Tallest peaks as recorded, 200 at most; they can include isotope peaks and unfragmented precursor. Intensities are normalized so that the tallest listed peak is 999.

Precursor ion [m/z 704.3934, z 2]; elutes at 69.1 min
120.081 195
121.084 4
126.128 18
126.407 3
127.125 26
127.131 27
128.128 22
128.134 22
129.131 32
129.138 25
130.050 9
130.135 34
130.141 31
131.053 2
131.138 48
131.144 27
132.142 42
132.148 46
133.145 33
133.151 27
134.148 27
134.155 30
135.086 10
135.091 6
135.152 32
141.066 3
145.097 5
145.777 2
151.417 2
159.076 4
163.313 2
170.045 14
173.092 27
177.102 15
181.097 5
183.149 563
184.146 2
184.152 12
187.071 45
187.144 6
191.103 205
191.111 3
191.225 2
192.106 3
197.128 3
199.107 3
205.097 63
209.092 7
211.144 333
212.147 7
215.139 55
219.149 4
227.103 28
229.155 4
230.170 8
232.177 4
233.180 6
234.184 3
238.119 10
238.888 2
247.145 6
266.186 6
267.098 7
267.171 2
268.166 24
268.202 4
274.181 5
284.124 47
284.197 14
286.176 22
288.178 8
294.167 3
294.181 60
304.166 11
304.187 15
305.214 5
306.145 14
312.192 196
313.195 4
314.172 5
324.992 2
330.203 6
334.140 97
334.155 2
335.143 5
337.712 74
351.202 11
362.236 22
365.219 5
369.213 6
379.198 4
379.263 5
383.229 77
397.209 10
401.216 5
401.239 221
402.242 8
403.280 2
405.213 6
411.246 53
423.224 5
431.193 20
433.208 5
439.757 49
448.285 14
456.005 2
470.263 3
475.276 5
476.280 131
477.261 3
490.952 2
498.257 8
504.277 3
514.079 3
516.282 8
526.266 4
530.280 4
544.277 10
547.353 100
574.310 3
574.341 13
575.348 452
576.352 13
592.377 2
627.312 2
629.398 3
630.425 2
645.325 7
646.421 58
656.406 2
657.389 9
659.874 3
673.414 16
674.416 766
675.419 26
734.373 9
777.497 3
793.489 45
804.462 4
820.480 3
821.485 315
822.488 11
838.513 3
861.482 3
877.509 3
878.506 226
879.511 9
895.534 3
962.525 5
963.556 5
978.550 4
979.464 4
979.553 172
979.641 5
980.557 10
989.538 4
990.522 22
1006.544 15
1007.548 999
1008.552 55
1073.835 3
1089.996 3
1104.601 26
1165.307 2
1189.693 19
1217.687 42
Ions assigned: 191.103 = y2 | 304.187 = y3 | 401.239 = y4 | 530.280 = y5 | 734.373 = y7 | 362.236 = b1 | 476.280 = b2 | 575.348 = b3 | 674.416 = b4 | 821.485 = b5 | 878.506 = b6 | 1007.548 = b7 | 1104.601 = b8 | 1217.687 = b9 | 173.092 = y2-H2O | 286.176 = y3-H2O | 383.229 = y4-H2O | 656.406 = b4-H2O | 657.389 = b4-NH3 | 804.462 = b5-NH3 | 861.482 = b6-NH3 | 989.538 = b7-H2O | 990.522 = b7-NH3 | 448.285 = a2 | 547.353 = a3 | 646.421 = a4 | 793.489 = a5 | 979.553 = a7 | 1189.693 = a9 | 159.076 = internal GE-CO | 177.102 = internal FG-CO | 183.149 = internal PI-CO | 187.071 = internal GE | 187.144 = internal IT-CO | 197.128 = internal IT-H2O | 199.107 = internal EP-CO | 205.097 = internal FG | 209.092 = internal EP-H2O | 211.144 = internal PI | 215.139 = internal IT | 219.149 = internal VF-CO | 227.103 = internal EP | 247.145 = internal VF | 284.124 = internal GEP | 294.181 = internal PIT-H2O | 304.166 = internal VFG | 312.192 = internal PIT | 334.140 = internal FGE | 397.209 = internal GEPI | 431.193 = internal FGEP | 433.208 = internal VFGE | 120.081 = imm F | 305.214 = intact tag | 126.128 = reporter | 127.125 = reporter | 127.131 = reporter | 128.128 = reporter | 128.134 = reporter | 129.131 = reporter | 129.138 = reporter | 130.135 = reporter | 130.141 = reporter | 131.138 = reporter | 131.144 = reporter | 132.142 = reporter | 132.148 = reporter | 133.145 = reporter | 133.151 = reporter | 134.148 = reporter | 134.155 = reporter | 135.152 = reporter | 121.084 = imm F M+1 | 184.152 = internal PI-CO M+1 | 192.106 = y2 M+1 | 212.147 = internal PI M+1 | 313.195 = internal PIT M+1 | 335.143 = internal FGE M+1 | 402.242 = y4 M+1 | 576.352 = b3 M+1 | 675.419 = b4 M+1 | 822.488 = b5 M+1 | 879.511 = b6 M+1 | 980.557 = a7 M+1 | 1008.552 = b7 M+1
Sequence: [TMTpro]-GNVVFGEPITA - very high, 99%
Formula: C58[13C]7H103N13[15N]2O19
Share of listed intensity explained: 92%
Backbone bonds with an ion: 9 of 10
Protein: Dihydropyrimidinase-related protein 3 (Dpysl3, Q62188)
Protein positions: 271-281
Measured neutral mass: 1406.772 Da
Specificity: one end was not made by the enzyme

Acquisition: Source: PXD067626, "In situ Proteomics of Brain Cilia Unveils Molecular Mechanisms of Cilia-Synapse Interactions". Sample source (organism): Mus musculus. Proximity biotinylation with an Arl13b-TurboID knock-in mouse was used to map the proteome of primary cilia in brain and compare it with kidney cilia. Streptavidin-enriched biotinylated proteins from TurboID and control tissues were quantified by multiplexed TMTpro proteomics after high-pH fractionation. Cleavage enzyme: trypsin. Frag. method: HCD.